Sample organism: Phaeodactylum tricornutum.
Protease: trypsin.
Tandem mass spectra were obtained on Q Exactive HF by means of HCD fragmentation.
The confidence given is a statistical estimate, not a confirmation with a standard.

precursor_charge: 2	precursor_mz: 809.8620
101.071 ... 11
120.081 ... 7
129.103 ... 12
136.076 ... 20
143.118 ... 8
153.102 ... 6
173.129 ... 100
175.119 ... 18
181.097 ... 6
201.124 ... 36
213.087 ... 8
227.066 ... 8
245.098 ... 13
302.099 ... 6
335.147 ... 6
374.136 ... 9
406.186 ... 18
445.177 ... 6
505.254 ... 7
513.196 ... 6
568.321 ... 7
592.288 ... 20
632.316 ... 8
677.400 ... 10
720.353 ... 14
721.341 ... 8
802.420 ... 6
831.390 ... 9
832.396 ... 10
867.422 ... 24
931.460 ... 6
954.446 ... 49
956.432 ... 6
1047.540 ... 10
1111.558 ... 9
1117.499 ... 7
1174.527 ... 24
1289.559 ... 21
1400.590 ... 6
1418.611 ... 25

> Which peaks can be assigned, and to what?
a2 (173.129), y8 (954.446), b2 (201.124), y12 (1418.611), y7 (867.422), y10 (1174.527), y11 (1289.559), y5 (592.288), immonium Y (136.076), y3 (406.186), y1 (175.119), y6 (720.353), immonium Q (101.071), y9 (1117.499), immonium F (120.081), y4 (505.254), int. EDG (302.099), y12-H2O (1400.590), y2 (335.147)

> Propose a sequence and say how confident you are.
TVEDGYSFQSVAC(cam)R 99%

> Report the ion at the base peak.
The signal at m/z 173.129 corresponds to a2, namely the first 2 residues (TV), charge 1+, minus CO.